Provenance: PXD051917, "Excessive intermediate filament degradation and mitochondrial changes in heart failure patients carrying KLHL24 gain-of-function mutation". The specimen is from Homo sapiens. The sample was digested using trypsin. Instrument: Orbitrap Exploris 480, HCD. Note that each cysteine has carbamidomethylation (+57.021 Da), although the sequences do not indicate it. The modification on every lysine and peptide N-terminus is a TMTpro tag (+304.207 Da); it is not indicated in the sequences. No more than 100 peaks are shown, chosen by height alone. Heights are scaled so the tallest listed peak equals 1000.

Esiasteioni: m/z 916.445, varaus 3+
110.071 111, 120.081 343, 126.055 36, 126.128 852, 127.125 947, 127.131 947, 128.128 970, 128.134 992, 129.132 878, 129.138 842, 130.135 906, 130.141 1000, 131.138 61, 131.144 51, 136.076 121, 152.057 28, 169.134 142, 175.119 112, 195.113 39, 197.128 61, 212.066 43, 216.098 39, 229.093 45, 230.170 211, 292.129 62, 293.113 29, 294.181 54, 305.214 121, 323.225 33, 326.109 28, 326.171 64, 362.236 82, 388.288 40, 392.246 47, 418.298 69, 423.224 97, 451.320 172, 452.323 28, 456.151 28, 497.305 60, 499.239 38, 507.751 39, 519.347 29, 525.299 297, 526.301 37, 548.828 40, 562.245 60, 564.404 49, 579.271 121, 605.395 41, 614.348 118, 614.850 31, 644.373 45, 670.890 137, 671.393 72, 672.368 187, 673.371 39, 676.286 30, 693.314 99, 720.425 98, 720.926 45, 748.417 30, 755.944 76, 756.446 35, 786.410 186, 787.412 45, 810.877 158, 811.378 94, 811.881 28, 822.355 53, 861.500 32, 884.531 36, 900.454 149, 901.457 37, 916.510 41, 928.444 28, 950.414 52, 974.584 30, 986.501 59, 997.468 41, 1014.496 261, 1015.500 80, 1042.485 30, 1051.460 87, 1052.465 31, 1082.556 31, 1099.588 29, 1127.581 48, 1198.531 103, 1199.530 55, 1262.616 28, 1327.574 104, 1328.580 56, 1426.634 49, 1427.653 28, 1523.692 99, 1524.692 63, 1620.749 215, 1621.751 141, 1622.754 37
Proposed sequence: GYFNNNIPPVEFTQENPFCR
Match confidence: 0.99
Other candidates: nothing close
Monoisotopic mass: 2746.3134 Da
Matched intensity: 86%
Backbone bonds with an ion: 17 of 19
Protein: Nucleoporin p54 (NUP54, Q7Z3B4)
Protein positions: 153-172
Organism: Homo sapiens
Order not fixed by the main ion series: P17-C19
Interpreted peaks:
m/z 120.081: F immonium
m/z 126.128: reporter
m/z 127.125: reporter
m/z 127.131: reporter
m/z 128.128: reporter
m/z 128.134: reporter
m/z 129.132: reporter
m/z 129.138: reporter
m/z 130.135: reporter
m/z 130.141: reporter
m/z 131.138: reporter
m/z 131.144: reporter
m/z 136.076: Y immonium
m/z 169.134: int PV-CO
m/z 175.119: y1
m/z 195.113: int PP
m/z 197.128: int PV
m/z 229.093: int NN
m/z 294.181: int PPV
m/z 305.214: tag ion
m/z 326.171: int PVE
m/z 362.236: b1
m/z 423.224: int PPVE
m/z 497.305: a2
m/z 525.299: b2
m/z 526.301: b2 isotope
m/z 562.245: y4-NH3
m/z 579.271: y4
m/z 644.373: a3
m/z 672.368: b3
m/z 673.371: b3 isotope
m/z 676.286: y5-NH3
m/z 693.314: y5
m/z 786.410: b4
m/z 787.412: b4 isotope
m/z 810.877: y13(2+)
m/z 811.378: y13(2+) isotope
m/z 811.881: y13(2+) 2nd isotope
m/z 822.355: y6
m/z 900.454: b5
m/z 901.457: b5 isotope
m/z 950.414: y7
m/z 986.501: a6
m/z 997.468: b6-NH3
m/z 1014.496: b6
m/z 1015.500: b6 isotope
m/z 1051.460: y8
m/z 1052.465: y8 isotope
m/z 1099.588: a7
m/z 1127.581: b7
m/z 1198.531: y9
m/z 1199.530: y9 isotope
m/z 1327.574: y10
m/z 1328.580: y10 isotope
m/z 1426.634: y11
m/z 1523.692: y12
m/z 1524.692: y12 isotope
m/z 1620.749: y13
m/z 1621.751: y13 isotope
m/z 1622.754: y13 2nd isotope